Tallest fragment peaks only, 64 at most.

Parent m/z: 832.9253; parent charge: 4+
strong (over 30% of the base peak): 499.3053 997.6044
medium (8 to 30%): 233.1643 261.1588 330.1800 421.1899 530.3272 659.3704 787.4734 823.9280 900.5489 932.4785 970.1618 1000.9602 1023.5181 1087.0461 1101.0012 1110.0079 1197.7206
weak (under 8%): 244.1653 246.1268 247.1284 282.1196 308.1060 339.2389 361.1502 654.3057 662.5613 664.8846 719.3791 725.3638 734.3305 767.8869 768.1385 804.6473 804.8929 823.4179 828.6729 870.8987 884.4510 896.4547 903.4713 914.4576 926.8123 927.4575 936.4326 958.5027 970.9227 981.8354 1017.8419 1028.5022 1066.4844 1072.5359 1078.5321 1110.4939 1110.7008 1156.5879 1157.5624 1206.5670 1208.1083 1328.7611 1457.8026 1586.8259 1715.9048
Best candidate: LFC[Carbamidomethyl]ISGHVNKPC[Carbamidomethyl]TVEEEMSIPLKELIER
Confidence: very high, 99%
Calculated monoisotopic mass: 3327.6665 Da; Explained intensity: 83%; Observed mass: 3327.672 Da
Matched peaks:
* 530.3272 = y4
* 659.3704 = y5 +E
* 787.4734 = y6 +K
* 900.5489 = y7 +L
* 997.6044 = y8 +P
* 499.3053 = y8²⁺
* 1110.7008 = y9 +I
* 1197.7206 = y10 +S
* 1328.7611 = y11 +M
* 664.8846 = y11²⁺
* 1457.8026 = y12 +E
* 1586.8259 = y13 +E
* 1715.9048 = y14 +E
* 958.5027 = y16²⁺ +TV
* 1087.0461 = y18²⁺ +PC[Carbamidomethyl]
* 1208.1083 = y20²⁺ +NK
* 884.4510 = y22³⁺ +HV
* 903.4713 = y23³⁺ +G
* 932.4785 = y24³⁺ +S
* 970.1618 = y25³⁺ +I
* 1023.5181 = y26³⁺ +C[Carbamidomethyl]
* 767.8869 = y26⁴⁺
* 1072.5359 = y27³⁺ +F
* 804.6473 = y27⁴⁺
* 261.1588 = b2 +LF
* 421.1899 = b3 +C[Carbamidomethyl]
* 914.4576 = b8
* 1028.5022 = b9 +N
* 1156.5879 = b10 +K
* 936.4326 = b16²⁺
* 1000.9602 = b17²⁺ +E
* 1066.4844 = b18²⁺ +M
* 1110.0079 = b19²⁺ +S
* 1078.5321 = y18-NH3²⁺
* 896.4547 = b8-H2O
* 927.4575 = b16-H2O²⁺
* 1101.0012 = b19-H2O²⁺
* 1157.5624 = b20-H2O²⁺
* 1206.5670 = b21-NH3²⁺
* 233.1643 = a2
* 828.6729 = precursor-NH3⁴⁺
* 282.1196 = internal-SGH
* 308.1060 = internal-FC[Carbamidomethyl]
* 339.2389 = internal-PLK
* 361.1502 = internal-C[Carbamidomethyl]IS
* 768.1385 = y26⁴⁺ 13C
* 804.8929 = y27⁴⁺ 13C
* 1110.4939 = b19²⁺ 13C

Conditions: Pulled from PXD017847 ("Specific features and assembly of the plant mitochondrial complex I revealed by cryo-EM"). Species of origin: Brassica oleracea var. botrytis. Instrument: Q Exactive.